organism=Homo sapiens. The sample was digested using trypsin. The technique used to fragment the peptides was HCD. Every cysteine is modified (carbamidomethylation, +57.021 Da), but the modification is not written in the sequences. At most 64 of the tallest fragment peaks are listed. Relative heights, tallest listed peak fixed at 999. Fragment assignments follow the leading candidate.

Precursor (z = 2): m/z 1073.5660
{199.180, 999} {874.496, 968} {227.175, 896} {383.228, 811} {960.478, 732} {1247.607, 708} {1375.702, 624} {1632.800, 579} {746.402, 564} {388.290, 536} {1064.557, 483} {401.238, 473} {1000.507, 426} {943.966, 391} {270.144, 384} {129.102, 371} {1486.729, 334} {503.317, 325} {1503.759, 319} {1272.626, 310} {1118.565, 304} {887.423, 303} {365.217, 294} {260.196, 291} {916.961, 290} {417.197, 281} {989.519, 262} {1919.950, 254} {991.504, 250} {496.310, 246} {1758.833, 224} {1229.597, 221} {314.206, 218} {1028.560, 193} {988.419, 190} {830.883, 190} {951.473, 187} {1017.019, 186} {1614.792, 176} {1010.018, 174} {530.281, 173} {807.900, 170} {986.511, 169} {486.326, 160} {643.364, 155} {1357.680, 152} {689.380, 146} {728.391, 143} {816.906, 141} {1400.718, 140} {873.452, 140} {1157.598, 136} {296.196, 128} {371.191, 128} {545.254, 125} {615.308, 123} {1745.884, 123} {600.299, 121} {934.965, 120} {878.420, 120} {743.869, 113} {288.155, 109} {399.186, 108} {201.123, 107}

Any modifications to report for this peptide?
Yes - deamidation on N11.

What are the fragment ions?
{"260.196": "y2 +LK", "388.290": "y3 +K", "503.317": "y4 +D", "689.380": "y6 +GE", "746.402": "y7 +G", "874.496": "y8 +K", "989.519": "y9 +N(+0.98)", "1118.565": "y10 +E", "1247.607": "y11 +E", "1375.702": "y12 +K", "1503.759": "y13 +Q", "1632.800": "y14 +E", "816.906": "y14++", "1745.884": "y15 +I", "873.452": "y15++", "916.961": "y16++ +S", "1919.950": "y17 +S", "960.478": "y17++", "1017.019": "y18++ +I", "227.175": "b2 +II", "314.206": "b3 +S", "401.238": "b4 +S", "643.364": "b6 +IE", "1028.560": "b9 +QKE", "1157.598": "b10 +E", "1272.626": "b11 +N(+0.98)", "1400.718": "b12 +K", "1758.833": "b16", "943.966": "b17++ +K", "1000.507": "b18++ +L", "129.102": "y1-H2O", "728.391": "y7-H2O", "1229.597": "y11-H2O", "615.308": "y11-H2O++", "1357.680": "y12-H2O", "1486.729": "y13-NH3", "743.869": "y13-NH3++", "1614.792": "y14-H2O", "807.900": "y14-H2O++", "951.473": "y17-H2O++", "296.196": "b3-H2O", "383.228": "b4-H2O", "496.310": "b5-H2O", "934.965": "b17-H2O++", "991.504": "b18-H2O++", "199.180": "a2", "1064.557": "parent-H2O++", "201.123": "IS internal", "270.144": "ISS-H2O internal", "288.155": "ISS internal", "371.191": "IEQ internal", "417.197": "SSIE internal"}

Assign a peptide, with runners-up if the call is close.
IISSIEQKEEN(+0.98)KGGEDKLK (secure, 99%)